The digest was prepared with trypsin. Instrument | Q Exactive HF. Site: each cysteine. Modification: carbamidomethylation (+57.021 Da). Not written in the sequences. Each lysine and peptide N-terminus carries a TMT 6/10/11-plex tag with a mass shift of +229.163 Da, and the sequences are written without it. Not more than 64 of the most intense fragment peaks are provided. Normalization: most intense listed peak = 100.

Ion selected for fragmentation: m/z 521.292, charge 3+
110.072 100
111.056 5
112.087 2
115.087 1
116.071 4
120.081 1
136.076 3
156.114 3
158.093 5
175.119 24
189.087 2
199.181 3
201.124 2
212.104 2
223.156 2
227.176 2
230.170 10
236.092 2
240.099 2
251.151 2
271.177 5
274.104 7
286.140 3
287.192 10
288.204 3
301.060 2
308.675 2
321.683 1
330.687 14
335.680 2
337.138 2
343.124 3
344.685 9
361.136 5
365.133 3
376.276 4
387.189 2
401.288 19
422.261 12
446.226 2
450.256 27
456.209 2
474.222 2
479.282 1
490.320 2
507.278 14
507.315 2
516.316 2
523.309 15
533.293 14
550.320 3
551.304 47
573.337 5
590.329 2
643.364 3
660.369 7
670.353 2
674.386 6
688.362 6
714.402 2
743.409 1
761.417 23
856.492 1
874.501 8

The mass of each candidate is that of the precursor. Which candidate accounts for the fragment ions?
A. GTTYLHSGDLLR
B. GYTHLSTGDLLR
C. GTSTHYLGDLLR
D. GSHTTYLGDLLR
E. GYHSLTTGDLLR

Answer: B

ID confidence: 0.99
Peak annotations: 110.072 imm H | 112.087 imm R-NH3 | 136.076 imm Y | 158.093 y1-NH3 | 175.119 y1 | 189.087 internal-ST | 199.181 internal-LL-CO | 201.124 internal-LS | 223.156 internal-HL-CO | 227.176 internal-LL | 230.170 whole tag | 251.151 internal-HL | 271.177 y2-NH3 | 274.104 internal-TGD | 286.140 internal-GDL | 287.192 b1 | 288.204 y2 | 335.680 b4-H2O++ | 344.685 b4++ | 361.136 internal-STGD | 387.189 internal-TGDL | 401.288 y3 | 422.261 a2 | 450.256 b2 | 516.316 y4 | 523.309 a3 | 533.293 b3-H2O | 551.304 b3 | 573.337 y5 | 660.369 a4 | 670.353 b4-H2O | 674.386 y6 | 688.362 b4 | 743.409 y7-H2O | 761.417 y7 | 856.492 y8-H2O | 874.501 y8